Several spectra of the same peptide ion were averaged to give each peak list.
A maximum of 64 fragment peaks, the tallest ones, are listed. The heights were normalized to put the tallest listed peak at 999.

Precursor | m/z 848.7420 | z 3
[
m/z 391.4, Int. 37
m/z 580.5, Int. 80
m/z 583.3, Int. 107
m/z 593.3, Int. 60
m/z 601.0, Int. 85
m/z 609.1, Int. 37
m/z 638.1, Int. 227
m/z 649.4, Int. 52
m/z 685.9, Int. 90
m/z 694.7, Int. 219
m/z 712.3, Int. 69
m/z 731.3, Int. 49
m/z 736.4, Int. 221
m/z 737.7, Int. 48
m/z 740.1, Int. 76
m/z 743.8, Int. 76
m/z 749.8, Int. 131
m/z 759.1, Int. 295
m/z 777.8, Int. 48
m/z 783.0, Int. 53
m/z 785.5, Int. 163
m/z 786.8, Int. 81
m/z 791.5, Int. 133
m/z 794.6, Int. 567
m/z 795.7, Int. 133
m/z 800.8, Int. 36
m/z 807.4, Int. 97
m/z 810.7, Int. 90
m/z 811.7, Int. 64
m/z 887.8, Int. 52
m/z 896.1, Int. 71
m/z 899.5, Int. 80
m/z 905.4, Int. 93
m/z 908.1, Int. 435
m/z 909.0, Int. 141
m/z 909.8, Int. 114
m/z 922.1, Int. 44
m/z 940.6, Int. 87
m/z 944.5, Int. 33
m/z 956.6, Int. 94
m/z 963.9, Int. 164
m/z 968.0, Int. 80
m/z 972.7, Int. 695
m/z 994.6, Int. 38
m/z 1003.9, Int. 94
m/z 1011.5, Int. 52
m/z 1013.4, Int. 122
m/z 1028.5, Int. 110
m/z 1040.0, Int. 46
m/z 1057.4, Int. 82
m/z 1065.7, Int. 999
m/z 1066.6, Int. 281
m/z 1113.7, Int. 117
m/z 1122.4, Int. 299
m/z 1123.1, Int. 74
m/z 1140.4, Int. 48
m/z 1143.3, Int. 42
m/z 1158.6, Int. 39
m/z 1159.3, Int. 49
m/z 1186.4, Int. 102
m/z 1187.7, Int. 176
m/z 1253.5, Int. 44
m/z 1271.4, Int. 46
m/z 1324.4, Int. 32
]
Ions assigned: y6 at 649.4; y7 at 736.4; y8 at 807.4; y11^2 at 580.5; y12^2 at 638.1; y13^2 at 694.7; y14^2 at 759.1; y15^2 at 794.6; y17^2 at 908.1; y18^2 at 972.7; y19^2 at 1065.7; y20^2 at 1122.4; y21^2 at 1186.4; y21^3 at 791.5; b9 at 1028.5; b16^2 at 905.4; b5-18 at 583.3; b6-18 at 712.3; b9-17 at 1011.5; b16-18^2 at 896.1; b18-18^2 at 968.0; y15-18^2 or y21-18^3 at 785.5
Candidates, best first:
  ATELWENLAEIDNHTASGAAFQR | confident
Bonds covered: 13 of 22
Protein's organism: Schizosaccharomyces pombe
Order not shown by the fragments: A1-T2, N7-L8, N13-T15, G18-R23

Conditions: The sample was sourced from Schizosaccharomyces pombe. The technique used to fragment the peptides was CID. Low-resolution MS/MS; allow 0.5 m/z on fragment masses.